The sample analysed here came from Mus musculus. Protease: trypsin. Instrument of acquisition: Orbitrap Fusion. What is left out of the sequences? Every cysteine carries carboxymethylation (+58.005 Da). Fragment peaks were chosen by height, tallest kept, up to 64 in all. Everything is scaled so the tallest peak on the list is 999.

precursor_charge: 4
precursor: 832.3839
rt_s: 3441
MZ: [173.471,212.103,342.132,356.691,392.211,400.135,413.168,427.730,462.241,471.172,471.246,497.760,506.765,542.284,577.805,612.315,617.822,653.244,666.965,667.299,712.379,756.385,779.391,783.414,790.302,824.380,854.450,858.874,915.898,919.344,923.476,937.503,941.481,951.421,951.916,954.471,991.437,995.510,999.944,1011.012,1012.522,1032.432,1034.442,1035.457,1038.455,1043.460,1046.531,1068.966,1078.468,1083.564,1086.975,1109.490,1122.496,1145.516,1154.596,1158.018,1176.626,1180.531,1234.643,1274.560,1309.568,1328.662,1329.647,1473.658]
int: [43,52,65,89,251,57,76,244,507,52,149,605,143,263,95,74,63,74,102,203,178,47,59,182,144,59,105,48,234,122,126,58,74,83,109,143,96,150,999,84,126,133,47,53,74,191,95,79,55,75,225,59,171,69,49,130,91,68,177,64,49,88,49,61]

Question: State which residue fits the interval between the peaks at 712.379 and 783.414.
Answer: Taking the difference yields 71.035, in agreement with alanine (A), residue mass 71.037.

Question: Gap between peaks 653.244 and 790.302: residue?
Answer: They sit 137.058 apart, and that matches histidine (H) (residue mass 137.059).

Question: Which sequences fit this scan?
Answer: RPAASSAAAASAAASSPAGGGGEAQELLEHCGVCR
Confidence: 99%
Competing matches: none in contention

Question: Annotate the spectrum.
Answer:
- 653.244: y(5)
- 790.302: y(6)
- 919.344: y(7)
- 1032.432: y(8)
- 1145.516: y(9)
- 1274.560: y(10)
- 1473.658: y(12)
- 858.874: y(15)++
- 915.898: y(17)++
- 951.421: y(18)++
- 999.944: y(19)++
- 666.965: y(19)+++
- 1043.460: y(20)++
- 1086.975: y(21)++
- 1122.496: y(22)++
- 1158.018: y(23)++
- 712.379: b(8)
- 356.691: b(8)++
- 783.414: b(9)
- 392.211: b(9)++
- 854.450: b(10)
- 427.730: b(10)++
- 941.481: b(11)
- 471.246: b(11)++
- 1012.522: b(12)
- 506.765: b(12)++
- 1083.564: b(13)
- 542.284: b(13)++
- 1154.596: b(14)
- 577.805: b(14)++
- 1328.662: b(16)
- 991.437: y(19)-NH3++
- 1078.468: y(21)-NH3++
- 923.476: b(11)-H2O
- 462.241: b(11)-H2O++
- 497.760: b(12)-H2O++
- 612.315: b(15)-H2O++
- 667.299: y(19)+++ 13C
- 951.916: y(18)++ 13C

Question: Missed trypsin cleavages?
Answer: Count: 0.

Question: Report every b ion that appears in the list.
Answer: b8, b9, b10, b11, b12, b13, b14 and b16.

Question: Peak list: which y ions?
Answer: y5, y6, y7, y8, y9, y10, y12, y15, y17, y18, y19, y20, y21, y22 and y23.

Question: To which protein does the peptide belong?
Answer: Transcription intermediary factor 1-beta (Trim28, Q62318), residues 36 to 70.